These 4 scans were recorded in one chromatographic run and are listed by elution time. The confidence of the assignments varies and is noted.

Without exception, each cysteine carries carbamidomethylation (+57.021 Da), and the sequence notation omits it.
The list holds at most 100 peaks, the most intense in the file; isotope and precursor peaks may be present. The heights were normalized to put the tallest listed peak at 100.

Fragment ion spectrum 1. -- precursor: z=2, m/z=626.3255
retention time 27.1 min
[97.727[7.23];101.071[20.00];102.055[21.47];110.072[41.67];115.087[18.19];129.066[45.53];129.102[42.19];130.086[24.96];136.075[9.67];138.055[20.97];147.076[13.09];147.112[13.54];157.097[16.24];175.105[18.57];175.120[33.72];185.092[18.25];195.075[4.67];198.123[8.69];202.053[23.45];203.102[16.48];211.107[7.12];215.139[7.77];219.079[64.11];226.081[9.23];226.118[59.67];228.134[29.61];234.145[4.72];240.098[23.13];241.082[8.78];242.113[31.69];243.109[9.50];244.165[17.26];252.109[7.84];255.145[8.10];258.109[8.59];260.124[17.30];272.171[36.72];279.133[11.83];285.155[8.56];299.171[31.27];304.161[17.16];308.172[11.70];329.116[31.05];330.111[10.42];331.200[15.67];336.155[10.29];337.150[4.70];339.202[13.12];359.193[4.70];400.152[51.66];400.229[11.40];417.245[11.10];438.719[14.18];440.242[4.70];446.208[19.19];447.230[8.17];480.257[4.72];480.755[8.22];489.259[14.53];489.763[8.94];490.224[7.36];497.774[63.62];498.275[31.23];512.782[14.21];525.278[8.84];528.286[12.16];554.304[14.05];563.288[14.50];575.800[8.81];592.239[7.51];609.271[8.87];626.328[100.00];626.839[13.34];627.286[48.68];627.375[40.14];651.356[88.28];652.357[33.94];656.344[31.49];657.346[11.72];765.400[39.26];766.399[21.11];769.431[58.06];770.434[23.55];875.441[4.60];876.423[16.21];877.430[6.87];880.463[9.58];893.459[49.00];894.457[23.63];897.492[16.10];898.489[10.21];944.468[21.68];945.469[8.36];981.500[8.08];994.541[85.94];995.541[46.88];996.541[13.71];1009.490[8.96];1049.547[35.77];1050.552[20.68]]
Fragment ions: 175.120 -> y1 +R; 304.161 -> y2 +E; 417.245 -> y3 +I; 554.304 -> y4 +H; 651.356 -> y5 +P; 765.400 -> y6 +N; 893.459 -> y7 +Q; 447.230 -> y7^2; 1049.547 -> y9 +GV; 525.278 -> y9^2; 575.800 -> y10^2 +T; 203.102 -> b2 +TT; 260.124 -> b3 +G; 359.193 -> b4 +V; 875.441 -> y7-H2O; 876.423 -> y7-NH3; 438.719 -> y7-NH3^2; 185.092 -> b2-H2O; 242.113 -> b3-H2O; 175.105 -> a2; 331.200 -> a4; 626.328 -> p^2; 285.155 -> GVQ internal; 101.071 -> imm. Q; 102.055 -> imm. E; 110.072 -> imm. H; 652.357 -> y5 iso1; 766.399 -> y6 iso1; 877.430 -> y7-NH3 iso1; 894.457 -> y7 iso1; 1050.552 -> y9 iso1
Top candidate: TTGVQNPHIER [almost certain, 99%]
Formula: C52H86N18O18 | Calculated monoisotopic mass: 1250.6367 Da | From protein: Dual specificity mitogen-activated protein kinase kinase 4 (Map2k4, P47809) | Organism: Mus musculus

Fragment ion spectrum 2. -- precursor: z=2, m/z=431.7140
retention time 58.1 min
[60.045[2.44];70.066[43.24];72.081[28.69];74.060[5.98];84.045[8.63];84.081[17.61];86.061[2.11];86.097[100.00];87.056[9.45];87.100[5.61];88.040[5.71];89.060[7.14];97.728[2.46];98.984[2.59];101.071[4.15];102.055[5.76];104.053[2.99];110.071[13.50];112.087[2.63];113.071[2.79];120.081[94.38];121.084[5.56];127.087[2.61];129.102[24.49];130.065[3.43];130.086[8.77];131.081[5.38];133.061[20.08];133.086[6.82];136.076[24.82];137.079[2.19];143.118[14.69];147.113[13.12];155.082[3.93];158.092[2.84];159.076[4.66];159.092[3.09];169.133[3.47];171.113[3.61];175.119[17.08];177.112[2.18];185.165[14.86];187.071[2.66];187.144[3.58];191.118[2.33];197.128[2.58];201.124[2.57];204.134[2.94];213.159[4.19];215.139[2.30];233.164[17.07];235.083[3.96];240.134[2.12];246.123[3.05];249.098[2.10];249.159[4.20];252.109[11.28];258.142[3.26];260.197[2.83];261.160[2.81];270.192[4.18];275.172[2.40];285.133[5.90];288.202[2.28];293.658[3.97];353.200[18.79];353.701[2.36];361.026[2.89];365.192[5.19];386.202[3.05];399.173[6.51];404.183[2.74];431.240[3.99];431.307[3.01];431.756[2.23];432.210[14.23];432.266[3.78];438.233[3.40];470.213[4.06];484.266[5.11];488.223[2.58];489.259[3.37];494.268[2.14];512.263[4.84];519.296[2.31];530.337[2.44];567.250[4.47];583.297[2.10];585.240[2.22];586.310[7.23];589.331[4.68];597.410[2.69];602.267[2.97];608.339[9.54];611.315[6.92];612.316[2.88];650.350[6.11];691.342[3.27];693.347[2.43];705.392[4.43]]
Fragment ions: no ion series assigned
Top candidate: unassigned

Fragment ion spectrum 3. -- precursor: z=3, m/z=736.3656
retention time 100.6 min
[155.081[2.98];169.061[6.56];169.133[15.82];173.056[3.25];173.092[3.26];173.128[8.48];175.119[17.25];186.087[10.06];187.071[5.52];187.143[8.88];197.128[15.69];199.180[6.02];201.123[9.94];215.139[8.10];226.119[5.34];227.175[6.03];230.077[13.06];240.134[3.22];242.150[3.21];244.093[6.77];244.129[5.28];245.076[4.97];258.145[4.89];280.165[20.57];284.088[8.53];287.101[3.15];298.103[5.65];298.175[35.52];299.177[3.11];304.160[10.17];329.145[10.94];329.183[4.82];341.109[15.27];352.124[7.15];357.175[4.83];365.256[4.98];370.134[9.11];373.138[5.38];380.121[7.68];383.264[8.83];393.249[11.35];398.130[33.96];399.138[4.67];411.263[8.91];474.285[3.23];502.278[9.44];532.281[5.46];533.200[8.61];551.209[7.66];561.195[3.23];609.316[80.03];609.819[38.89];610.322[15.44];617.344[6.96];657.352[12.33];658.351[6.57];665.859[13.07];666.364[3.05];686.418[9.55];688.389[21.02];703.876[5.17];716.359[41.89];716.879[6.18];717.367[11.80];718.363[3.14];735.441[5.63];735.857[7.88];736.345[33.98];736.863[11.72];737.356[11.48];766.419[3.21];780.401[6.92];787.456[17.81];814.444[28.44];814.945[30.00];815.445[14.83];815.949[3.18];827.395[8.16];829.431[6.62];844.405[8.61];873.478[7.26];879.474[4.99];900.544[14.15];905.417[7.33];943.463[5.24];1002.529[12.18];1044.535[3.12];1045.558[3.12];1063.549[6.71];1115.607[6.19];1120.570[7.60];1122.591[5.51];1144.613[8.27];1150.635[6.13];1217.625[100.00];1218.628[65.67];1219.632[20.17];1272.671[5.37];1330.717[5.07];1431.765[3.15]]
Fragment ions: 175.119 -> y1 +R; 304.160 -> y2 +E; 716.359 -> y6; 829.431 -> y7 +L; 1063.549 -> y9 +PH; 532.281 -> y9^2; 1120.570 -> y10 +G; 1217.625 -> y11 +P; 609.316 -> y11^2; 1330.717 -> y12 +I; 665.859 -> y12^2; 1431.765 -> y13 +T; 814.444 -> y15^2 +PV; 187.071 -> b2 +EG; 1045.558 -> y9-H2O; 657.352 -> y12-NH3^2; 169.061 -> b2-H2O; 284.088 -> b3-H2O; 341.109 -> b4-H2O; 398.130 -> b5-H2O; 561.195 -> b6-H2O; 155.081 -> PG internal; 169.133 -> PV-CO internal; 173.056 -> GD internal; 173.128 -> VT-CO internal; 187.143 -> TI-CO internal; 197.128 -> PV internal; 201.123 -> VT internal; 215.139 -> TI internal; 230.077 -> GDG internal; 280.165 -> PVT-H2O internal; 298.175 -> PVT internal; 411.263 -> PVTI internal; 502.278 -> PGPHL internal; 299.177 -> PVT internal iso1; 609.819 -> y11^2 iso1; 610.322 -> y11^2 iso2; 666.364 -> y12^2 iso1; 717.367 -> y6 iso1; 814.945 -> y15^2 iso1; 815.445 -> y15^2 iso2; 815.949 -> y15^2 iso3; 1218.628 -> y11 iso1; 1219.632 -> y11 iso2
Top candidate: EGDGGYPVTIPGPHLPVSEER at M+1 [almost certain, 99%]
Formula: C97H148N26O33 | Calculated monoisotopic mass: 2205.0702 Da | From protein: Rho guanine nucleotide exchange factor 12 (Arhgef12, Q8R4H2) | Organism: Mus musculus

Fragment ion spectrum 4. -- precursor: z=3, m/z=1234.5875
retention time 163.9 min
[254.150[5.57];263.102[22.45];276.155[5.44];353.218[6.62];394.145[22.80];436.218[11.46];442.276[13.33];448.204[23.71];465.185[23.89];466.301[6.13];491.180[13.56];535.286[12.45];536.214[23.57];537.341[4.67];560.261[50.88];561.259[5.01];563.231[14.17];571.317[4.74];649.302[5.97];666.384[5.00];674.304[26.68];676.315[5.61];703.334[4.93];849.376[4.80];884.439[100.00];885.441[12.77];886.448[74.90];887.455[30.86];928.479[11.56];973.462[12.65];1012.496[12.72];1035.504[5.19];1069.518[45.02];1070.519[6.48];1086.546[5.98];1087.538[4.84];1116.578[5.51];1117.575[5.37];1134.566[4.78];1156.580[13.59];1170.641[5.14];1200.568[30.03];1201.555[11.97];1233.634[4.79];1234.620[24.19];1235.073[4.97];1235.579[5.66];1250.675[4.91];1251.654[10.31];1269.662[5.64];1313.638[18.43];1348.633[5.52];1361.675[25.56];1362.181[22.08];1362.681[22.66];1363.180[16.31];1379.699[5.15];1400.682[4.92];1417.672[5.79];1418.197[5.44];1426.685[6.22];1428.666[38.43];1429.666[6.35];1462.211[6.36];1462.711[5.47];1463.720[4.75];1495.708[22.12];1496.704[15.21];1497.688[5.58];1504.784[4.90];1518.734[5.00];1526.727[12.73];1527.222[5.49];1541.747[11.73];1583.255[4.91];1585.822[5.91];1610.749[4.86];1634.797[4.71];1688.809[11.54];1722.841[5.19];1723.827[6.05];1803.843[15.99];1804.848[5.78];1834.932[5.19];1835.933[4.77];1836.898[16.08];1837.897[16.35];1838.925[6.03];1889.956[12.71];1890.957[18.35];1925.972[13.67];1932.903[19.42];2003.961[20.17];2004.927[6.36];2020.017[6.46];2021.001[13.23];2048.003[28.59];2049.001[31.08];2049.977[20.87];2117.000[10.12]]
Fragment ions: 276.155 -> y2 +EK; 448.204 -> y4 +GD; 563.231 -> y5 +D; 676.315 -> y6 +L; 886.448 -> y8 +PL; 1504.784 -> y13; 2020.017 -> y18; 1116.578 -> y20^2 +IV; 1361.675 -> y24^2; 263.102 -> b2 +DF; 394.145 -> b3 +M; 465.185 -> b4 +A; 536.214 -> b5 +A; 649.302 -> b6 +L; 849.376 -> b8 +EA; 1417.672 -> y25-NH3^2; 491.180 -> PYDD internal; 703.334 -> PYDDIV internal; 887.455 -> y8 iso1; 1362.181 -> y24^2 iso1; 1362.681 -> y24^2 iso2; 1363.180 -> y24^2 iso3
Top candidate: DFMAALEAEPYDDIVGETVEKTEFIPLLDGDEK at M+2 [almost certain, 99%]
Formula: C165H251N35O59S | Calculated monoisotopic mass: 3698.7437 Da | From protein: Microtubule-associated protein 4 (Map4, P27546) | Organism: Mus musculus

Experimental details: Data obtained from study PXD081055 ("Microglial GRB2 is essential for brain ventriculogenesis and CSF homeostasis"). The biological material was derived from Mus musculus. Sample details: material: whole brain; genotype: microglia-specific Grb2 knockout (Cx3cr1-Cre Grb2 fl/fl); health: hydrocephalus. Digested with trypsin. Tandem mass spectra were obtained on Q Exactive Plus by means of HCD fragmentation.